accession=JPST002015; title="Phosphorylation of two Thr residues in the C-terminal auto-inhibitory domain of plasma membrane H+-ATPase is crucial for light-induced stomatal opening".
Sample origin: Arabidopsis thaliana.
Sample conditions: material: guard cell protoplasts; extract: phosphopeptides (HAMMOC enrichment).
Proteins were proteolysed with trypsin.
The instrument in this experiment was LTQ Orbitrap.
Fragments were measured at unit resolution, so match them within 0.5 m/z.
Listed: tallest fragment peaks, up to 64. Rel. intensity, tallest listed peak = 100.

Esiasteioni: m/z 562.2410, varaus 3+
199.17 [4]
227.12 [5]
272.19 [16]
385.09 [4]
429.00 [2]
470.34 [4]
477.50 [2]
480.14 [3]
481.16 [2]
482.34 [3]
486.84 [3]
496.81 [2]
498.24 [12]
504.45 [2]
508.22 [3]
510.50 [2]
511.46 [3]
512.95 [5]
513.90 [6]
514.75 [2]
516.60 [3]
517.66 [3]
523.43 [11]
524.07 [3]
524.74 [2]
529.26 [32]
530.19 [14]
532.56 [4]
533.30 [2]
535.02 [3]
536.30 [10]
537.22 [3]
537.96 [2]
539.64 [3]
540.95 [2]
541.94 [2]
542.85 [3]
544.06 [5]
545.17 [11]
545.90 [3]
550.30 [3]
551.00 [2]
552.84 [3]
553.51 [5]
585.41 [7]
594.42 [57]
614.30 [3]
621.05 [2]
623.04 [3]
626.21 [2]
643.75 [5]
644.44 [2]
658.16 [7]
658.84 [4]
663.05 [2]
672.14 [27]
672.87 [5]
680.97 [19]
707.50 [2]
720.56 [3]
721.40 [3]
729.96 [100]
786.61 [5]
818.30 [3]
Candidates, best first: {"LLDGVGASS[Phospho]SAHGT[Phospho]PR": "long shot", "LLDGVGASSS[Phospho]AHGT[Phospho]PR": "long shot", "LLDGVGAS[Phospho]SSAHGT[Phospho]PR": "long shot", "LLDGVGASS[Phospho]S[Phospho]AHGTPR": "long shot"}
The peaks do not settle the modification site.
Measured neutral mass: 1683.701 Da
Ions assigned for the leading candidate: 729.96 is y14++; 594.42 is y11++; 529.26 is parent-H3PO4+++; 672.14 is y13++; 680.97 is y14-H3PO4++; 272.19 is y2; 498.24 is b5; 545.17 is y11-H3PO4++; 658.16 is b14-H3PO4++; 643.75 is y12++; 199.17 is a2